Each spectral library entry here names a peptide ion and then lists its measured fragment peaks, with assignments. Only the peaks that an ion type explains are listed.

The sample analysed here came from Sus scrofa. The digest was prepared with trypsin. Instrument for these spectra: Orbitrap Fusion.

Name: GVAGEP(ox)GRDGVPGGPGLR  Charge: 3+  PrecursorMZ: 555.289
155.0825;3.0 [internal PG]
157.0981;11.2 [b2]
175.1200;6.0 [y1]
187.0725;2.7 [internal GE]
212.1045;2.6 [internal PGG]
228.1357;3.3 [b3]
258.1102;3.3 [internal AGE]
285.1579;1.6 [b4]
327.1927;35.7 [y7++]
386.2065;3.9 [a5]
414.2056;4.4 [b5]
425.2545;1.9 [y4-NH3]
442.2085;1.6 [internal P(ox)GRD]
442.2811;4.2 [y4]
479.2638;1.5 [internal PGGPGL]
499.2287;1.7 [internal P(ox)GRDG]
499.3030;8.2 [y5]
546.2662;2.1 [b12-NH3++]
549.2856;2.4 [prec-H2O+++]
549.6215;2.9 [prec-NH3+++]
569.3111;1.7 [y12++]
598.2996;6.4 [internal P(ox)GRDGV]
616.8331;1.6 [y13-H2O++]
617.3293;5.1 [y13-NH3++]
625.8387;67.0 [y13++]
636.3514;3.8 [y7-NH3]
653.3782;55.6 [y7]
681.3524;2.2 [y14-H2O++]
690.3591;5.0 [y14++]
690.8617;5.4 [y14++ isotope]
710.3624;1.7 [y15-NH3++]
718.8717;42.1 [y15++]
754.3901;92.2 [y16++]
754.8914;100.0 [y16++ isotope]
809.4645;7.0 [y9]
827.4062;5.9 [a9]
855.4012;13.6 [b9]
912.4225;12.2 [b10]
924.4937;2.9 [y10]
983.4954;19.3 [a11]
1011.4909;19.3 [b11]
ID confidence: 0.90